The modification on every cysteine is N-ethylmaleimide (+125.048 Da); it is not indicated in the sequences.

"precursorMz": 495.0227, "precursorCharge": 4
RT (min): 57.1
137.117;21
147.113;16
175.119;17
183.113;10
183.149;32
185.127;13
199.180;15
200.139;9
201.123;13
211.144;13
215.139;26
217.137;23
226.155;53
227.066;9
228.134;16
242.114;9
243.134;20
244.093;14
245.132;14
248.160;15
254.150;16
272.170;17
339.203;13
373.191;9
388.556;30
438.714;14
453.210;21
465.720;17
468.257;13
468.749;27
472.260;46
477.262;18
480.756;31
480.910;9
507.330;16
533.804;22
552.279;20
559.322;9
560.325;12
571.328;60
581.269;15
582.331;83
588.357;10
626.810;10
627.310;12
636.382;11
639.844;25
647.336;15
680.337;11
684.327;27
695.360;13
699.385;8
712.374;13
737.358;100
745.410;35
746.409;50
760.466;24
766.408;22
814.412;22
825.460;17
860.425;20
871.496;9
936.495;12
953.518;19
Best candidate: KPM[+15.9949]VVQDPIQLNHNVTK
How sure: 99%
Close rivals: nothing close
PTMs: oxidation on M3; Formula: C86H145N25O26S; Calculated monoisotopic mass: 1976.0513 Da; Precursor error: +5.2 ppm; Protein match: Terminal uridylyltransferase Tailor (Tailor, Q9VI58); Protein positions: 510-526; Observed mass: 1976.062 Da; Residues the ladder does not order: K1-P2, N12-V15
Annotated peaks:
137.117;21 (unknown)
147.113;16 (y1)
175.119;17 (unknown)
183.113;10 (unknown)
183.149;32 (unknown)
185.127;13 (unknown)
199.180;15 (unknown)
200.139;9 (unknown)
201.123;13 (unknown)
211.144;13 (unknown)
215.139;26 (unknown)
217.137;23 (unknown)
226.155;53 (b2)
227.066;9 (unknown)
228.134;16 (unknown)
242.114;9 (unknown)
243.134;20 (unknown)
244.093;14 (unknown)
245.132;14 (unknown)
248.160;15 (y2)
254.150;16 (unknown)
272.170;17 (unknown)
339.203;13 (int. PIQ)
373.191;9 (b3)
388.556;30 (y10(3+))
438.714;14 (unknown)
453.210;21 (unknown)
465.720;17 (unknown)
468.257;13 (y8-H2O(2+))
468.749;27 (y8-NH3(2+))
472.260;46 (b4)
477.262;18 (y8(2+))
480.756;31 (unknown)
480.910;9 (unknown)
507.330;16 (b5-CH4SO)
533.804;22 (y9(2+))
552.279;20 (unknown)
559.322;9 (unknown)
560.325;12 (unknown)
571.328;60 (b5)
581.269;15 (unknown)
582.331;83 (y10(2+))
588.357;10 (unknown)
626.810;10 (unknown)
627.310;12 (unknown)
636.382;11 (unknown)
639.844;25 (y11(2+))
647.336;15 (unknown)
680.337;11 (unknown)
684.327;27 (unknown)
695.360;13 (unknown)
699.385;8 (b6)
712.374;13 (y6)
737.358;100 (unknown)
745.410;35 (unknown)
746.409;50 (unknown)
760.466;24 (unknown)
766.408;22 (unknown)
814.412;22 (b7)
825.460;17 (y7)
860.425;20 (unknown)
871.496;9 (unknown)
936.495;12 (y8-NH3)
953.518;19 (y8)

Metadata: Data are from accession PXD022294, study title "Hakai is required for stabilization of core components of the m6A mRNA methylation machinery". The sample was sourced from Drosophila melanogaster. Recorded for this sample: strain: S2R+; material: cells; silac mix: Hakai knockdown (heavy) vs lacZ control knockdown (light), forward. Proteins were proteolysed with trypsin. Instrument used: Q Exactive Plus. Fragmentation used: HCD.